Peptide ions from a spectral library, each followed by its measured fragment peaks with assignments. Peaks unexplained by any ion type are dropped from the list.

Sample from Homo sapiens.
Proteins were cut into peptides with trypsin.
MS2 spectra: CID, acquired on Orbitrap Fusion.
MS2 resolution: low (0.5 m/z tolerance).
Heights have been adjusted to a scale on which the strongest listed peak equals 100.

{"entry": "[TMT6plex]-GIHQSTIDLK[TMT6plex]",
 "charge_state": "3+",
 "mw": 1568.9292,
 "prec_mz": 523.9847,
 "msms": [[269.20, 5, "b3(2+)"], [333.38, 57, "b4(2+)"], [359.10, 9, "y4(2+) or y1-NH3"], [367.87, 18, "b5-H2O(2+)"], [376.62, 100, "b5(2+)"], [409.45, 49, "y5(2+)"], [418.40, 95, "b6-H2O(2+)"], [427.42, 34, "b6(2+)"], [474.97, 56, "b7-H2O(2+)"], [483.92, 22, "b7(2+)"], [489.20, 71, "y2"], [490.37, 19, "y2 iso1"], [508.44, 21, "y7-H2O(2+)"], [518.07, 29, "p-H2O(3+)"], [532.50, 16, "b8-H2O(2+)"], [537.31, 33, "b3"], [538.34, 7, "b3 iso1"], [541.38, 81, "b8(2+)"], [597.65, 16, "b9(2+)"], [604.34, 86, "y3"], [605.41, 19, "y3 iso1"], [665.39, 6, "b4"], [717.35, 33, "y4"], [818.36, 22, "y5"], [819.48, 5, "y5 iso1"], [905.31, 14, "y6"]]}
Confidence: firm, 99%

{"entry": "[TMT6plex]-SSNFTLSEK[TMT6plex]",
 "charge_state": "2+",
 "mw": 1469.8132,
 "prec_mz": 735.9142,
 "msms": [[317.24, 7, "b1"], [376.22, 30, "y1 or a2"], [505.27, 9, "y2"], [518.30, 13, "b3"], [592.32, 28, "y3"], [665.24, 16, "b4"], [705.58, 33, "y4"], [727.11, 100, "p-H2O(2+)"], [766.39, 17, "b5"], [806.38, 19, "y5"], [879.46, 20, "b6"]]}
Confidence: firm, 99%

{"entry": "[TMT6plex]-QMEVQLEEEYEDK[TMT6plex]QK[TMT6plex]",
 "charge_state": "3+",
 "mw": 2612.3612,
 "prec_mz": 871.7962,
 "msms": [[358.22, 15, "b1"], [376.30, 17, "y1"], [431.43, 100, "y3(2+)"], [489.01, 29, "y4(2+) or b2"], [504.40, 12, "y2"], [618.29, 35, "b3"], [619.28, 10, "b3 iso1"], [634.95, 39, "y6(2+)"], [699.49, 27, "y7(2+)"], [717.48, 27, "b4"], [763.95, 37, "y8(2+)"], [820.39, 9, "y9-NH3(2+)"], [828.39, 25, "y9(2+) or b5-NH3"], [843.56, 24, "y3-H2O"], [845.18, 36, "b5"], [846.23, 12, "b5 iso1"], [861.38, 16, "y3"], [948.95, 12, "y11(2+)"], [976.42, 11, "y4"], [998.73, 14, "y12(2+)"], [1063.36, 9, "y13(2+)"], [1119.70, 38, "b14(2+)"], [1128.22, 42, "y14(2+)"], [1268.47, 10, "y6"], [1345.48, 16, "b9"], [1637.77, 9, "b11"], [1752.83, 39, "b12"], [1753.83, 25, "b12 iso1"]]}
Confidence: firm, 99%

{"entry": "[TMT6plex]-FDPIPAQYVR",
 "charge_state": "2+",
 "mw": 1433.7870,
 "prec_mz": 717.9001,
 "msms": [[349.33, 2, "a1"], [420.36, 3, "y3-NH3"], [492.32, 66, "b2"], [493.41, 7, "b2 iso1"], [589.24, 3, "b3"], [674.59, 5, "a4"], [685.46, 8, "b4-NH3"], [702.65, 18, "b4"], [709.03, 6, "p-H2O(2+)"], [733.32, 6, "y6"], [734.30, 2, "y6 iso1"], [943.69, 100, "y8"]]}
Confidence: firm, 99%

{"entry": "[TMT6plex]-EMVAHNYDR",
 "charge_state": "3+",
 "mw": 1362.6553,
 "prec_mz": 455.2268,
 "msms": [[175.15, 20, "y1"], [352.78, 74, "y5(2+)"], [359.07, 8, "b1"], [388.37, 19, "y6(2+)"], [399.36, 53, "b5(2+)"], [449.53, 100, "p-H2O(3+)"], [490.28, 24, "b2"], [567.18, 79, "y4"], [568.18, 17, "y4 iso1"], [589.20, 36, "b3"], [595.42, 70, "b8(2+)"], [660.23, 83, "b4"], [661.31, 18, "b4 iso1"], [704.19, 16, "y5"]]}
Confidence: firm, 99%